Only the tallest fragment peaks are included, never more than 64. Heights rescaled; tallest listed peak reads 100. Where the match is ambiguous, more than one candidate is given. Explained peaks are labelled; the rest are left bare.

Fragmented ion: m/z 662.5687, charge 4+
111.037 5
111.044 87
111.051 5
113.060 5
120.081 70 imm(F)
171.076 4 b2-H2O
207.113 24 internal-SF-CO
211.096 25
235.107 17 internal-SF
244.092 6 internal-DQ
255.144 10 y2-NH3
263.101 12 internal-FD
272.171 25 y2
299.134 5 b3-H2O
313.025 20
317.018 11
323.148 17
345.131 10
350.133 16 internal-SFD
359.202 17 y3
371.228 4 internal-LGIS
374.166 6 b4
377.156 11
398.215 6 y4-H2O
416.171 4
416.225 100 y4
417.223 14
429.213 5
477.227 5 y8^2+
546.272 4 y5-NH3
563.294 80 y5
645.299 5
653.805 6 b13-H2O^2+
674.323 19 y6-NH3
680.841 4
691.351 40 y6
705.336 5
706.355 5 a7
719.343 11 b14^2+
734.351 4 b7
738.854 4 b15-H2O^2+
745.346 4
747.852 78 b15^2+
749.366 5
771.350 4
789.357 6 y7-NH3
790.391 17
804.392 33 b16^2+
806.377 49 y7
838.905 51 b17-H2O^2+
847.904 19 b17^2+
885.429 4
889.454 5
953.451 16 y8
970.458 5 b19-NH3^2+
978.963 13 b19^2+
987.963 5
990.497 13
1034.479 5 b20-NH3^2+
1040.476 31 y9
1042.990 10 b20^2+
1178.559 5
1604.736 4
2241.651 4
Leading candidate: STQGMTKPHSGPDLGISFDQFGSPR
Certainty: very strong, 99%
Not ruled out: n/a
PTMs: none
Chemical formula: C114H175N33O38S
Theoretical neutral mass: 2646.2496 Da
Precursor error: -1.5 ppm
Protein's organism: Homo sapiens
Neutral mass: 2646.246 Da
Order taken from the database: S1-G4, M5-K7, P8-L14, P24-R25

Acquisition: The sample was sourced from Homo sapiens. The protease here was trypsin. Fragmentation method: HCD.